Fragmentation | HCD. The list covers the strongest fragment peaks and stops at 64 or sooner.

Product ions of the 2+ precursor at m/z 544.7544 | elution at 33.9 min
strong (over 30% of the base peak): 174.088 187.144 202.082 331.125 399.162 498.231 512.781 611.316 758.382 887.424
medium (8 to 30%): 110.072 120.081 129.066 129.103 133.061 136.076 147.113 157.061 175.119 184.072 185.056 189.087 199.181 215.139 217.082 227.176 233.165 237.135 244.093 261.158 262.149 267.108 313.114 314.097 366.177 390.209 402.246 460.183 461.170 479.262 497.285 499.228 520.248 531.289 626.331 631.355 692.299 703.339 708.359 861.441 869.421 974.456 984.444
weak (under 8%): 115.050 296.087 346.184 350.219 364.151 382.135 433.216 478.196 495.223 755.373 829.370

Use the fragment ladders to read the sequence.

Given a precursor m/z of 544.7544 and a charge of 2+, the neutral mass equals 1087.494 Da.

y ladder (C-terminus first), start = water + proton (19.018):
y1 133.061: +114.043 = N
y3 399.162: +266.101 = possibly E + H (order not shown)
y4 498.231: +99.069 = V
y5 611.316: +113.085 = L/I
y6 758.382: +147.066 = F
y7 887.424: +129.042 = E
y8 974.456: +87.032 = S
Last y ion to MH+: 114.05 = N

b ions in order from the N-terminus, measured from a proton (1.007):
b2 202.082: +201.075 = possibly N + S (order not shown)
b3 331.125: +129.043 = E
b4 478.196: +147.071 = F

Combined: NSEFLV[266.101]N. These steps give only the mass of each gap. Mass does not tell L from I, so L stands for either.

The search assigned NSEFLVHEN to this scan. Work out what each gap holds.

HE weighs 266.102, for the gap of 266.101.
Its calculated mass is 1087.493 Da, and the precursor gives 1087.494.

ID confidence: 0.99
Interpreted peaks: {"y1": 133.06, "y3": 399.16, "y4": 498.23, "y5": 611.32, "y6": 758.38, "y7": 887.42, "y8": 974.46, "b2": 202.08, "b3": 331.13, "b4": 478.20, "y1-H2O": 115.05, "y2-H2O": 244.09, "y3-NH3": 382.14, "y7-H2O": 869.42, "b2-H2O": 184.07, "b2-NH3": 185.06, "b3-H2O": 313.11, "b3-NH3": 314.10, "b4-H2O": 460.18, "b4-NH3": 461.17, "a2": 174.09, "internal-SE-CO": 189.09, "internal-SE": 217.08, "internal-FL-CO": 233.17, "internal-VH": 237.14, "internal-FL": 261.16, "internal-HE": 267.11, "internal-LVH": 350.22, "internal-SEF": 364.15, "internal-VHE": 366.18, "internal-LVHE": 479.26, "internal-FLVH": 497.29, "imm(H)": 110.07, "imm(F)": 120.08}